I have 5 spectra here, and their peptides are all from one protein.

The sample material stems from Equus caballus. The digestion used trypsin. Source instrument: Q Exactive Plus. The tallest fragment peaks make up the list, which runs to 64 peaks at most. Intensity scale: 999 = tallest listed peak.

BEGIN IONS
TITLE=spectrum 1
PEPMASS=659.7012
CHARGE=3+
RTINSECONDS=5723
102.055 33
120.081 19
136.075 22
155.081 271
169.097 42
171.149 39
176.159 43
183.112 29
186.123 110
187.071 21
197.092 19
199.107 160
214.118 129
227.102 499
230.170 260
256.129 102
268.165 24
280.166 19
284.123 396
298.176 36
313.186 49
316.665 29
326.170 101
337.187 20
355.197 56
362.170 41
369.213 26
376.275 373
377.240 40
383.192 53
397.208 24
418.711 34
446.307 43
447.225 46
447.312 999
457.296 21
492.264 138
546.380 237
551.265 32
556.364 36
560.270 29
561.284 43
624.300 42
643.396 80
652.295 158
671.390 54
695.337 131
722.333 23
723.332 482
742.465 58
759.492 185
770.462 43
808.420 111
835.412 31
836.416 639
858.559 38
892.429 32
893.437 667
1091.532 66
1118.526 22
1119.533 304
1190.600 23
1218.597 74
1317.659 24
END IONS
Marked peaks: 376.28 (y1), 447.31 (y2), 546.38 (y3), 759.49 (y5), 858.56 (y6), 377.24 (b1), 492.26 (b2), 652.30 (b3), 723.33 (b4), 836.42 (b5), 893.44 (b6), 1119.53 (b8), 1218.60 (b9), 1317.66 (b10), 643.40 (y4-NH3), 742.47 (y5-NH3), 624.30 (a3), 695.34 (a4), 808.42 (a5), 1091.53 (a8), 1190.60 (a9), 155.08 (int GP), 186.12 (int VN-CO), 199.11 (int PE-CO), 214.12 (int VN), 227.10 (int PE), 268.17 (int LGP), 284.12 (int GPE), 313.19 (int VVN), 326.17 (int PEV), 383.19 (int GPEV), 397.21 (int LGPE), 102.06 (Imm-E), 120.08 (Imm-F), 230.17 (intact tag)
Proposed peptides:
  (tmt)-FDC(cam)ALGPEVVNVAK(tmt)	99%

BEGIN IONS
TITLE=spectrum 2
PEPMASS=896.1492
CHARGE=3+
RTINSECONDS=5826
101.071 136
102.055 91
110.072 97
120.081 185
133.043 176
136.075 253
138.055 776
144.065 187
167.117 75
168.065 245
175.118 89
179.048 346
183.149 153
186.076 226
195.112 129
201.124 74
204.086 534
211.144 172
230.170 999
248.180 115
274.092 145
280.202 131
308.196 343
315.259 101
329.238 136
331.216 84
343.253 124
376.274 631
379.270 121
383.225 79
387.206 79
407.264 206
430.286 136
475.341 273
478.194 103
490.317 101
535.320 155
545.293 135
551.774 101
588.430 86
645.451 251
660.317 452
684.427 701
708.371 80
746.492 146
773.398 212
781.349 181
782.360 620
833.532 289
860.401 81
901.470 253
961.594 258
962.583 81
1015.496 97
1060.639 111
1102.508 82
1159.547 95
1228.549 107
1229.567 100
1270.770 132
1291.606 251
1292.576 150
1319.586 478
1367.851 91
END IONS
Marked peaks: 376.27 (y1), 475.34 (y2), 588.43 (y3), 645.45 (y4), 746.49 (y5), 833.53 (y6), 961.59 (y7), 1060.64 (y8), 1270.77 (y10), 1367.85 (y11), 684.43 (y11 2+), 545.29 (b2), 660.32 (b3), 773.40 (b4), 901.47 (b5), 1015.50 (b6), 1159.55 (b8), 1319.59 (b9), 308.20 (int PPL), 407.26 (int PPLV), 535.32 (int PPLVQ), 101.07 (Imm-Q), 102.06 (Imm-E), 133.04 (Imm-C(cam)), 230.17 (intact tag)
Proposed peptides:
  (tmt)-WEDIQNSGC(cam)PPLVQSTGLVK(tmt)	99%

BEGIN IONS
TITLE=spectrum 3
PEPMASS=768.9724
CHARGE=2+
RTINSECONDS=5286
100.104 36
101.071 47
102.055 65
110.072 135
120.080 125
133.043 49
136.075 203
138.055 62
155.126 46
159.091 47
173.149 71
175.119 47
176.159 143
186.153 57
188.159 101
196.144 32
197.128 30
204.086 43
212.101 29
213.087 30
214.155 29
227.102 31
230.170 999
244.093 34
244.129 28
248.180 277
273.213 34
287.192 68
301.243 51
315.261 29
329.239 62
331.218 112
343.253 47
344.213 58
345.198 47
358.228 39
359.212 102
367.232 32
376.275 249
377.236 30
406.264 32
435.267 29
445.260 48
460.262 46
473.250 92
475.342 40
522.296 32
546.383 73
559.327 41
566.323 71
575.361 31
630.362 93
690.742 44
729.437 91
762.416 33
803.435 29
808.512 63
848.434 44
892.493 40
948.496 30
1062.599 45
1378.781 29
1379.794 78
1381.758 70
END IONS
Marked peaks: 376.28 (y1), 475.34 (y2), 546.38 (y3), 808.51 (y5), 359.21 (b1), 460.26 (b2), 559.33 (b3), 630.36 (b4), 729.44 (b5), 892.49 (b6), 1062.60 (b8), 331.22 (a1), 102.06 (Imm-E), 136.08 (Imm-Y), 230.17 (intact tag)
Proposed peptides:
  (tmt)-ETVAVYVAVK(tmt)	99%

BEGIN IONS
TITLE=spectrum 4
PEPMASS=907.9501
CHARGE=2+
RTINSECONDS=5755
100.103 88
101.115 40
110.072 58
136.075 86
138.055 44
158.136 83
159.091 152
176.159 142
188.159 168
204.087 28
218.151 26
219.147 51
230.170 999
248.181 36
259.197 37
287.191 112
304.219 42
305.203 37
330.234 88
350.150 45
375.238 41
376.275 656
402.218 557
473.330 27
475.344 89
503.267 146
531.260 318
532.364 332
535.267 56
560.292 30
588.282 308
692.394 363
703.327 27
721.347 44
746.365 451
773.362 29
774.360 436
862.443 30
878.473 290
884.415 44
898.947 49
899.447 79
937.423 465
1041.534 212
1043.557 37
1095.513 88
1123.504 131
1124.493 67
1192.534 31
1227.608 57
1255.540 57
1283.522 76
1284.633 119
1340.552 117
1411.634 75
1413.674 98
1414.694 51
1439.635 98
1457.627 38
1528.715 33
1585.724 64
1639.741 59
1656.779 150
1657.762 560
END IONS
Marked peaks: 376.28 (y1), 475.34 (y2), 532.36 (y3), 692.39 (y4), 878.47 (y5), 1041.53 (y6), 1227.61 (y7), 1284.63 (y8), 1413.67 (y9), 1528.72 (y10), 287.19 (b1), 402.22 (b2), 531.26 (b3), 588.28 (b4), 774.36 (b5), 937.42 (b6), 1123.50 (b7), 1283.52 (b8), 1340.55 (b9), 259.20 (a1), 503.27 (a3), 746.37 (a5), 1095.51 (a7), 1255.54 (a8), 898.95 (parent-H2O 2+), 350.15 (int WY), 136.08 (Imm-Y), 159.09 (Imm-W), 230.17 (intact tag), 899.45 (parent-H2O 2+ isotope)
Proposed peptides:
  (tmt)-GDEGWYWC(cam)GVK(tmt)	99%

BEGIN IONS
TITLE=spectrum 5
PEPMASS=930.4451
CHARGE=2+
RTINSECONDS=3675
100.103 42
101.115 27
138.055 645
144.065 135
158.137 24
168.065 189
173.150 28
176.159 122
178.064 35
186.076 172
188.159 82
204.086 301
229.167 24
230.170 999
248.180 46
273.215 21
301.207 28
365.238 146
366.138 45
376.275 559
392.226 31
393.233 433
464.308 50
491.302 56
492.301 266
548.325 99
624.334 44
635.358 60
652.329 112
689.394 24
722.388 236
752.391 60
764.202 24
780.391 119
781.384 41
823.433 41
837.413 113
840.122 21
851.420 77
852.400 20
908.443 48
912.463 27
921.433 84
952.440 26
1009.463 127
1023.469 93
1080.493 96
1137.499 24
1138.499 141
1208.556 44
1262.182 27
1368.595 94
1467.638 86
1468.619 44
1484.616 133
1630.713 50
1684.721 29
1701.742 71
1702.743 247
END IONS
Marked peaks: 376.28 (y1), 491.30 (y2), 548.33 (y3), 635.36 (y4), 722.39 (y5), 837.41 (y6), 952.44 (y7), 1009.46 (y8), 1080.49 (y9), 1208.56 (y10), 1368.60 (y11), 393.23 (b1), 492.30 (b2), 652.33 (b3), 780.39 (b4), 851.42 (b5), 908.44 (b6), 1023.47 (b7), 1138.50 (b8), 1484.62 (b12), 365.24 (a1), 464.31 (a2), 624.33 (a3), 752.39 (a4), 823.43 (a5), 921.43 (parent-H2O 2+), 230.17 (intact tag)
Proposed peptides:
  (tmt)-YVC(cam)QAGDDSSGDK(tmt)	99%

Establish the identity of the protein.
Polymeric immunoglobulin receptor (PIGR, A0A9L0T780).

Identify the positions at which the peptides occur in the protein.
YVCQAGDDSSGDK (319-331), FDCALGPEVVNVAK (356-369), WEDIQNSGCPPLVQSTGLVK (486-505), GDEGWYWCGVK (639-649), ETVAVYVAVK (656-665).

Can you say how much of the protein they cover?
covered=68; length=862 residues; coverage=8%